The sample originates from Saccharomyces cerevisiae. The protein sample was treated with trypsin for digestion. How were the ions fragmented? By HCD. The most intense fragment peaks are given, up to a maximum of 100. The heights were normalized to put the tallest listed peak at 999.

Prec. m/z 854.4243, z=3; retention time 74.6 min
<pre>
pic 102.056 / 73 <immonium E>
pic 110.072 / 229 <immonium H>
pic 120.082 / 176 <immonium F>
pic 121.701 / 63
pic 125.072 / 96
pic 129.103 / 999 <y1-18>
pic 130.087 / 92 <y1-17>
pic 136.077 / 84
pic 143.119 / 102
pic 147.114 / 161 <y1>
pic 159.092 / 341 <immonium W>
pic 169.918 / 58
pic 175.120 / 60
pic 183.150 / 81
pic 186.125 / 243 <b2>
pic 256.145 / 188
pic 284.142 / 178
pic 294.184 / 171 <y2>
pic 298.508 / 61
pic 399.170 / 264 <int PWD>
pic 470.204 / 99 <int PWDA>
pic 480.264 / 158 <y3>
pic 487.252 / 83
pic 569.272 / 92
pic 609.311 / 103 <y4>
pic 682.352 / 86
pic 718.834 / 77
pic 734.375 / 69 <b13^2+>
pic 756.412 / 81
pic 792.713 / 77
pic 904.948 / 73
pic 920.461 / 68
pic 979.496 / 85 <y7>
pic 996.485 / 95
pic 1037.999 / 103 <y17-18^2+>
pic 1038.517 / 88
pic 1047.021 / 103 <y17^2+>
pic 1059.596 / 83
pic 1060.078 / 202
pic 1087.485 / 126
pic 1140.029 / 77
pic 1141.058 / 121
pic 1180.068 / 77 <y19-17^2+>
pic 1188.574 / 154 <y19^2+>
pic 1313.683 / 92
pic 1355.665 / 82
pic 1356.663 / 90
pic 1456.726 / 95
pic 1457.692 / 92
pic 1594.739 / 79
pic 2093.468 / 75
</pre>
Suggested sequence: GKPWDAVLTHTFNDEQIEWFK (fairly confident)
Modified residues: none | Formula: C120H169N29O34 | Theoretical neutral mass: 2560.2387 Da | Error: +4.8 ppm | Bond coverage: 8 of 20 | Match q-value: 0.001 | Termini: one end was not made by the enzyme | Order not shown by the fragments: G1-K2, P3-W4, D5-N13, E15-I17